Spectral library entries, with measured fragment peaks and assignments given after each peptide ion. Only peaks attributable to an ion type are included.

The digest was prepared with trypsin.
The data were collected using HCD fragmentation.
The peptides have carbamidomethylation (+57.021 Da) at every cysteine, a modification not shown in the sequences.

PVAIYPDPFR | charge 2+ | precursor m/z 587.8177
86.097	22	imm L/I
120.081	7	imm F
136.076	11	imm Y
157.134	4	int(AI-CO)
158.093	3	y(1)-NH3
169.134	94	a(2)
171.113	2	int(VA)
175.119	20	y(1)
185.128	3	int(AI)
197.129	52	b(2)
213.087	2	int(PD)
217.134	3	int(PF-CO)
245.129	3	int(PF)
268.166	62	b(3)
284.198	2	int(VAI)
316.165	2	y(5)^2
353.255	11	a(4)
376.148	2	int(YPD)
381.250	9	b(4)
401.230	2	y(3)-H2O
402.212	7	y(3)-NH3
419.240	100	y(3)
517.244	2	y(4)-NH3
534.267	2	y(4)
614.292	5	y(5)-NH3
631.320	21	y(5)
777.360	3	y(6)-NH3
794.385	24	y(6)
907.469	14	y(7)
978.504	42	y(8)
1077.577	8	y(9)
Est. probability: 99%

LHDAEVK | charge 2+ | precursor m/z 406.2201
72.082	46	imm V
84.045	17	imm E-H2O
84.082	48	imm K-NH3
86.097	52	imm L/I
102.056	19	imm E
110.072	99	imm H
129.102	64	y(1)-H2O
130.087	54	y(1)-NH3
147.113	100	y(1)
159.077	8	int(DA-CO)
187.072	12	int(DA)
223.155	18	a(2)
246.182	44	y(2)
251.150	38	b(2)
253.093	14	int(HD)
316.115	21	int(DAE)
349.677	63	y(6)^2
366.180	5	b(3)
437.215	6	b(4)
446.263	11	y(4)
453.173	27	int(HDAE)
561.289	31	y(5)
566.256	17	b(5)
698.345	8	y(6)
Est. probability: 99%

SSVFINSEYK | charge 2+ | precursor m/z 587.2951
84.045	35	imm E-H2O
84.082	23	imm K-NH3
86.097	100	imm L/I
87.056	16	imm N
102.055	29	imm E
120.081	50	imm F
129.103	26	y(1)-H2O
130.087	15	y(1)-NH3
136.076	39	imm Y
147.077	33	a(2)
147.113	32	y(1)
157.061	12	b(2)-H2O
159.113	15	int(SV-CO)
175.072	33	b(2)
187.108	7	int(SV)
202.083	11	int(NS)
217.083	6	int(SE)
219.149	22	int(VF-CO)
228.134	11	int(IN)
233.165	14	int(FI-CO)
247.145	11	int(VF)
256.129	57	b(3)-H2O
261.160	10	int(FI)
274.140	19	b(3)
292.163	7	y(2)-H2O
310.177	27	y(2)
313.115	7	int(NSE-H2O)
331.125	12	int(NSE)
375.204	7	int(FIN)
421.208	13	b(4)
526.250	16	y(4)
623.267	8	y(5)-NH3
640.296	35	y(5)
753.377	47	y(6)
900.446	54	y(7)
999.506	8	y(8)
Est. probability: 99%